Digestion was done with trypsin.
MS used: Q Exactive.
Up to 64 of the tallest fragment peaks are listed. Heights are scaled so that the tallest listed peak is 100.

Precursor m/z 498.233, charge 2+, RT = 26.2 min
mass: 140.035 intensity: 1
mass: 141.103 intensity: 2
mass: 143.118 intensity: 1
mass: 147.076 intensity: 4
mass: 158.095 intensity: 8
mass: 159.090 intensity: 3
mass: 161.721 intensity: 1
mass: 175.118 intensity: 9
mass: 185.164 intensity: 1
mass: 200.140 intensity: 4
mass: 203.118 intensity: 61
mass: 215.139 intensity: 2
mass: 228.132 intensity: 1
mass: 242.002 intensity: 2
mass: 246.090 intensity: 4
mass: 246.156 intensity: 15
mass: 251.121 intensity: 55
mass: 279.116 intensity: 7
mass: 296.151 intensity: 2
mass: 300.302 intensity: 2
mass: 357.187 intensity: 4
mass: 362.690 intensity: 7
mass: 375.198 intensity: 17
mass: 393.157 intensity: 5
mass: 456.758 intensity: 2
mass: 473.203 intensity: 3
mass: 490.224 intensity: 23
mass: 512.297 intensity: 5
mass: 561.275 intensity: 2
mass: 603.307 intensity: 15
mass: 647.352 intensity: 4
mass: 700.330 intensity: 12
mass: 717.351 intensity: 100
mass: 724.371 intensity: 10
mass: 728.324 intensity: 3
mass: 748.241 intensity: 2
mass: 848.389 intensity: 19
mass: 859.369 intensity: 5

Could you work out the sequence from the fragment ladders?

Neutral precursor mass: 994.451 Da, from m/z 498.233 at charge 2+.

y-ion series, C-terminus onward, starting at 19.018 (water plus a proton):
y1 175.118: +156.100 = R
y2 246.156: +71.038 = A
y3 375.198: +129.042 = E
y4 490.224: +115.026 = D
y5 603.307: +113.083 = L/I
y6 717.351: +114.044 = N
y7 848.389: +131.038 = M
From the final y ion to the full peptide (MH+): 147.07 = F

b series (read from the N-terminus; start 1.007, a proton):
b2 279.116: +278.109 = possibly D + Y, or F + M (order not shown)
b3 393.157: +114.041 = N

The matched peptide is FMNIDEAR, calculated mass 994.454 Da. Note that the steps do not separate L from I.

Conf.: 99%
Fragment annotation:
175.118  y1
200.140  internal NI-CO
228.132  internal NI
246.090  internal MN
246.156  y2
251.121  a2
279.116  b2
357.187  y3-H2O
375.198  y3
393.157  b3
473.203  y4-NH3
490.224  y4
603.307  y5
700.330  y6-NH3
717.351  y6
848.389  y7